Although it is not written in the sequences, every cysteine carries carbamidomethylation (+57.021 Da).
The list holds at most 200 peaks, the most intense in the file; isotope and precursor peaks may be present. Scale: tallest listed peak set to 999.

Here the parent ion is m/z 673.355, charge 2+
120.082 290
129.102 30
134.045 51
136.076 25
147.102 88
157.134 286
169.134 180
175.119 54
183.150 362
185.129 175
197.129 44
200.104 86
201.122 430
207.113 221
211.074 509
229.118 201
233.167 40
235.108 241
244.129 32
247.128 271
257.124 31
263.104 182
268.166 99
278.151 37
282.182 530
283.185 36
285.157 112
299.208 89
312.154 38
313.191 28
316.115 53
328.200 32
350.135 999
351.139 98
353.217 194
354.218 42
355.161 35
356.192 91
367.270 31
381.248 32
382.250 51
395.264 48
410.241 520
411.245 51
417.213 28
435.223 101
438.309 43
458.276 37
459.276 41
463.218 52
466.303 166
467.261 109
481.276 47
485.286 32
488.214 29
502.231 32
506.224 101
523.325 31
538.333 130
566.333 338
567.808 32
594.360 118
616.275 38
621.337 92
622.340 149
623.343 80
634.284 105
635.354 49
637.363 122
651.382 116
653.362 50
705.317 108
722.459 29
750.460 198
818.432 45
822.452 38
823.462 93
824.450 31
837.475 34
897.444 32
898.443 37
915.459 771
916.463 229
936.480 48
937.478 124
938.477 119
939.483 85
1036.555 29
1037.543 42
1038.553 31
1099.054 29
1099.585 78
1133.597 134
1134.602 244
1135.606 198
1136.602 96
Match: ALPLAQGVSFDID [0.99]
Calculated monoisotopic mass: 1344.6925 Da
Share of listed intensity explained: 42%
Cleavages seen: 10 of 12
Protein's organism: Brucella abortus
Measured neutral mass: 1344.695 Da
Stretches of unproven order: A1-L2, F10-D11
Peak labels: y1 = 134.045 | y2 = 247.128 | b2 = 185.129 | b3 = 282.182 | b4 = 395.264 | b5 = 466.303 | b6 = 594.360 | b7 = 651.382 | b8 = 750.460 | b9 = 837.475 | b11 = 1099.585 | y2-H2O = 229.118 | a2 = 157.134 | a4 = 367.270 | a5 = 438.309 | a8 = 722.459 | internal GVS = 244.129 | internal AQG = 257.124 | internal QGV = 285.157 | internal SFD = 350.135 | internal AQGV = 356.192 | internal PLAQ = 410.241 | internal SFDI = 463.218 | internal PLAQG = 467.261 | internal PLAQGV = 566.333 | Imm-F = 120.082 | b3 isotope = 283.185 | internal SFD isotope = 351.139 | internal PLAQ isotope = 411.245

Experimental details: Organism(s): Brucella abortus. Protease: trypsin. MS/MS acquired on Q Exactive.